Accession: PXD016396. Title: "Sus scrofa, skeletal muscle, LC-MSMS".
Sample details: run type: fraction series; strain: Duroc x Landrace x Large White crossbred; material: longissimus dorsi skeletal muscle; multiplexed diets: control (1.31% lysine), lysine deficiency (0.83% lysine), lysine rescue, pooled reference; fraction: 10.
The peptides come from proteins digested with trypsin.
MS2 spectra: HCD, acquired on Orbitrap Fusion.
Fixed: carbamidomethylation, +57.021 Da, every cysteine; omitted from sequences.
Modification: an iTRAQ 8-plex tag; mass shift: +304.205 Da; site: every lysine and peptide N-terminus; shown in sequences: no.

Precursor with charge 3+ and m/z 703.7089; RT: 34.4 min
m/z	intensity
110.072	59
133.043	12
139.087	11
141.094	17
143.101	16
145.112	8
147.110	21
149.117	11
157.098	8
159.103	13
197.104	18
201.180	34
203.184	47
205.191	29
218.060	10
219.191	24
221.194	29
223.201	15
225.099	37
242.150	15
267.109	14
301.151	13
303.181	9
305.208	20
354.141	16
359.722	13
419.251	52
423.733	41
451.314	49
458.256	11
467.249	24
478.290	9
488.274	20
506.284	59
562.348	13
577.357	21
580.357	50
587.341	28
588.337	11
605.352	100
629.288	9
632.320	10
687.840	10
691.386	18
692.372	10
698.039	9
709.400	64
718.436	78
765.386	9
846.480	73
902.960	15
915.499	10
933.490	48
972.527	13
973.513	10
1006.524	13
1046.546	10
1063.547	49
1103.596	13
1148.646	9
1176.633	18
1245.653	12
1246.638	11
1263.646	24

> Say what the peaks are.
605.352 b3, 718.436 b4, 709.400 y3, 506.284 b2, 110.072 imm. H, 419.251 b1, 580.357 y2, 1063.547 b7, 451.314 y1, 933.490 y5, 423.733 y4++, 225.099 int SH, 587.341 b3-H2O, 467.249 y5++, 1263.646 b9, 577.357 a3, 488.274 b2-H2O, 691.386 y3-H2O, 1176.633 b8, 197.104 int SH-CO, 354.141 int SHE, 242.150 int LQ, 267.109 int HE, 1103.596 y7, 562.348 y2-H2O, 1006.524 b6, 133.043 imm. C(cam), 1245.653 b9-H2O, 1246.638 b9-NH3, 692.372 y3-NH3, 687.840 y9-NH3++, 218.060 int CG, 632.320 y8++, 478.290 a2, 765.386 b11++, 698.039 prec-NH3+++

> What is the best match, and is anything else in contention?
NSVLQCGISHEEK
Confidence: 0.99
Also possible: none

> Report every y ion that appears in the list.
y1, y2, y3, y4, y5, y7 and y8.

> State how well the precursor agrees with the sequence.
-4.6 ppm, based on a calculated m/z of 703.7121.